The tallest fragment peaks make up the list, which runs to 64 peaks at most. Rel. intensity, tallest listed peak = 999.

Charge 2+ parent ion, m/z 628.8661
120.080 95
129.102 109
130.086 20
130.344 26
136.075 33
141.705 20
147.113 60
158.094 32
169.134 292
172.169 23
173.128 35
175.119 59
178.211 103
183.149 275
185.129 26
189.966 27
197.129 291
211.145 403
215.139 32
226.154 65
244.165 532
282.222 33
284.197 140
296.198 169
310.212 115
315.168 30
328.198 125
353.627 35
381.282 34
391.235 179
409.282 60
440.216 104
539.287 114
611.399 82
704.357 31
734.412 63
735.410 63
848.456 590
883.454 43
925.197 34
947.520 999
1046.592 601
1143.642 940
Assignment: LPVVNETLFPK
Confidence: 99%
Not ruled out: none in contention
Formula: C60H97N13O16; Precursor mass error: +0.0 ppm; Bonds covered: 8 of 10; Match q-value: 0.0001; From protein: Methyltransferase NSUN6 isoform X1 (LOC113498851, A0A7E5W2R4); Position in protein: 172-182; Organism: Trichoplusia ni; Order not shown by the fragments: E6-L8
Peak annotations:
120.080 95 imm. F
129.102 109 y1-H2O
130.086 20 y1-NH3
130.344 26 n/a
136.075 33 n/a
141.705 20 n/a
147.113 60 y1
158.094 32 n/a
169.134 292 internal-PV-CO
172.169 23 n/a
173.128 35 n/a
175.119 59 n/a
178.211 103 n/a
183.149 275 a2
185.129 26 n/a
189.966 27 n/a
197.129 291 internal-PV
211.145 403 b2
215.139 32 internal-TL
226.154 65 y2-H2O
244.165 532 y2
282.222 33 a3
284.197 140 n/a
296.198 169 internal-PVV
310.212 115 b3
315.168 30 n/a
328.198 125 n/a
353.627 35 n/a
381.282 34 n/a
391.235 179 y3
409.282 60 b4
440.216 104 n/a
539.287 114 internal-PVVNE
611.399 82 n/a
704.357 31 n/a
734.412 63 y6
735.410 63 b7-H2O
848.456 590 y7
883.454 43 n/a
925.197 34 n/a
947.520 999 y8
1046.592 601 y9
1143.642 940 y10

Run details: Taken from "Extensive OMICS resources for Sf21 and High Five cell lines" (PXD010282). Organisms in this study: Spodoptera frugiperda and Trichoplusia ni. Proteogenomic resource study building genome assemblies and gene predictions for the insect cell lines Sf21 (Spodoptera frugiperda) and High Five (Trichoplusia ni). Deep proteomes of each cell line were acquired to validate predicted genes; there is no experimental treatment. Sample details: strain: High Five; material: cells; extract: tryptic peptides, high pH reversed-phase prefractionated; method: MaxQuant Andromeda peak list, HCD FTMS. Peptides were produced with trypsin as the protease. Fragment peaks have been charge-reduced to 1+ wherever their charge could be determined.